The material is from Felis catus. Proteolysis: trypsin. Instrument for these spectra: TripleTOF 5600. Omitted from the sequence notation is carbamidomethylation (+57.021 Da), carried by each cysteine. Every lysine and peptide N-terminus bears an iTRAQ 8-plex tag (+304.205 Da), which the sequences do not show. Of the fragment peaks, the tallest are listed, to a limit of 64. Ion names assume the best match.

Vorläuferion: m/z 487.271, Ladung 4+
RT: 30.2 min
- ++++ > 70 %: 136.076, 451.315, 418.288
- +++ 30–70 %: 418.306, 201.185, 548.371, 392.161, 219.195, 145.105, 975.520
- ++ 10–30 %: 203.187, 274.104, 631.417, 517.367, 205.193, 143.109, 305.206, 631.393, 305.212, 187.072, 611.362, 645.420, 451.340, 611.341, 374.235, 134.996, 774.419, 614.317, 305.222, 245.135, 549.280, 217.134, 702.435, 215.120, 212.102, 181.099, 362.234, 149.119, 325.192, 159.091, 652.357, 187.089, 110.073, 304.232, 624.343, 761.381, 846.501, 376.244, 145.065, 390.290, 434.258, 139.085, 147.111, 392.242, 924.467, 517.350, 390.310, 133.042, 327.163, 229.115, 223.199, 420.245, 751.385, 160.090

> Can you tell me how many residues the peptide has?
Peptide length = 12 residues.

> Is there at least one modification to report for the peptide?
Modifications to report: none.

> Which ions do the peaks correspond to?
y1 +K (451.315), y2 +C (611.341), y3 +Y (774.419), b2 +LV (517.367), b3 +N (631.417), b4 +A (702.435), immonium C(cam) (133.042), immonium Y (136.076), cleaved tag (305.212)

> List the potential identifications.
1. LVNANGEAVYCK, high, 99%

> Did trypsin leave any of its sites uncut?
The peptide contains none.

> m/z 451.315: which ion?
m/z: 451.315 | Ion: y1 | Description: the last residue (K), charge 1+

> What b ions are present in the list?
b2, b3 and b4.